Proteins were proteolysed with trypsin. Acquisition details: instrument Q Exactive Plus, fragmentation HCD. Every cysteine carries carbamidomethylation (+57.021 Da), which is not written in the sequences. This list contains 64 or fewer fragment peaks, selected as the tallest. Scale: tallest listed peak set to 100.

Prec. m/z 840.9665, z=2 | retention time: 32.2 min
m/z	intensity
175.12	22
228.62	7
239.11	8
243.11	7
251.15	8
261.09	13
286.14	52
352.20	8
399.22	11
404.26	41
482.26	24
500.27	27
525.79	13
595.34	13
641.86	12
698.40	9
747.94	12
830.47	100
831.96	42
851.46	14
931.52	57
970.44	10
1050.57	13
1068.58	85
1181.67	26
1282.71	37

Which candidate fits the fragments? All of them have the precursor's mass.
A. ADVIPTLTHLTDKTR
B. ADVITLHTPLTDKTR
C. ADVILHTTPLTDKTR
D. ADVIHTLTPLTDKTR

Final answer: B, ADVITLHTPLTDKTR. Matches among the b and y ions: 8 for A, 14 for B, 11 for C and 11 for D.

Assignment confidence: confident
Annotated peaks: 830.47 (y7) | 1068.58 (y9) | 931.52 (y8) | 286.14 (b3) | 831.96 (precursor-H2O^2) | 404.26 (y3) | 1282.71 (y11) | 500.27 (b5) | 1181.67 (y10) | 482.26 (b5-H2O) | 175.12 (y1) | 851.46 (b8) | 595.34 (b6-H2O) | 1050.57 (y9-H2O) | 525.79 (y9-H2O^2) | 747.94 (y13^2) | 641.86 (y11^2) | 399.22 (b4) | 698.40 (y12^2) | 251.15 (internal LH) | 352.20 (internal TLH) | 239.11 (internal HT)